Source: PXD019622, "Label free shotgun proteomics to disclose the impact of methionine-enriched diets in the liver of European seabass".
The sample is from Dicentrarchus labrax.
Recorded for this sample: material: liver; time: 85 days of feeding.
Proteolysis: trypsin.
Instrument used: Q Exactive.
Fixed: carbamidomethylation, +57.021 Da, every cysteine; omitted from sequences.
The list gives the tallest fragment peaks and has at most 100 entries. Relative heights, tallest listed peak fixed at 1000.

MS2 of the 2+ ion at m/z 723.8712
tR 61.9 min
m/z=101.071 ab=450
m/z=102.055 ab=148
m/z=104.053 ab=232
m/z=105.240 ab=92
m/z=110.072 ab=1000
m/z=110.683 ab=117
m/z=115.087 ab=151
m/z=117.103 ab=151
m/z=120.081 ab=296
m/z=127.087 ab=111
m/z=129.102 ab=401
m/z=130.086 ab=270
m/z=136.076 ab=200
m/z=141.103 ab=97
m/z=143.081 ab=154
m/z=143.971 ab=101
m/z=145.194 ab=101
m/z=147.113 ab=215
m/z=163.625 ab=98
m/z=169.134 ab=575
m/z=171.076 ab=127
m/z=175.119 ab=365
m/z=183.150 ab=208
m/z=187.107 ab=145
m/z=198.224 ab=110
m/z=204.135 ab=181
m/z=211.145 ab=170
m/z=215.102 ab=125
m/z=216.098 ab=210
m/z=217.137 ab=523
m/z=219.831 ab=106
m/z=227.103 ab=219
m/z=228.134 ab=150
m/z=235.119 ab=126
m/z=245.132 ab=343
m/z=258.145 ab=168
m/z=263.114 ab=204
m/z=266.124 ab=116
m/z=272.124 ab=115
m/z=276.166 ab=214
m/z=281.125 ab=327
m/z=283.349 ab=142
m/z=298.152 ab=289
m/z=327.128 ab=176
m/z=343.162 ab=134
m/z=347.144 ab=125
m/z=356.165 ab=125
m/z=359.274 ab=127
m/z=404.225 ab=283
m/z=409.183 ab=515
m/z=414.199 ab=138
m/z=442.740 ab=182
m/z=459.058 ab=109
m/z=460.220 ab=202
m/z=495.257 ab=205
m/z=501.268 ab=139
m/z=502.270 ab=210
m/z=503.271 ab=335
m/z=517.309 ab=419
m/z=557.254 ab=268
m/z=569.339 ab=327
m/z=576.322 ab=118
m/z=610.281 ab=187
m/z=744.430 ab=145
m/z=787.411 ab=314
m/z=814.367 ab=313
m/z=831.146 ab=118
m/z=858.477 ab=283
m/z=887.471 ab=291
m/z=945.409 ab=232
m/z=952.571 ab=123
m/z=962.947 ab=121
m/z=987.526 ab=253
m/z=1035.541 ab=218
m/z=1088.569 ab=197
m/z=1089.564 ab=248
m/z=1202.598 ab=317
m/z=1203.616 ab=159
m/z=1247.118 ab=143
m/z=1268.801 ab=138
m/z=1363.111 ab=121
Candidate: LMNTENNLLQTR, 99%
Theoretical neutral mass: 1445.7297 Da
Matched intensity: 24%
Bonds covered: 9 of 11
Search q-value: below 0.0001
Organism: Dicentrarchus labrax
Measured neutral mass: 1445.728 Da
Assignments: 101.071 -> imm. Q | 102.055 -> imm. E | 104.053 -> imm. M | 175.119 -> y1 | 217.137 -> a2 | 245.132 -> b2 | 276.166 -> y2 | 404.225 -> y3 | 460.220 -> b4 | 517.309 -> y4 | 744.430 -> y6 | 858.477 -> y7 | 987.526 -> y8 | 1088.569 -> y9 | 1089.564 -> y9 M+1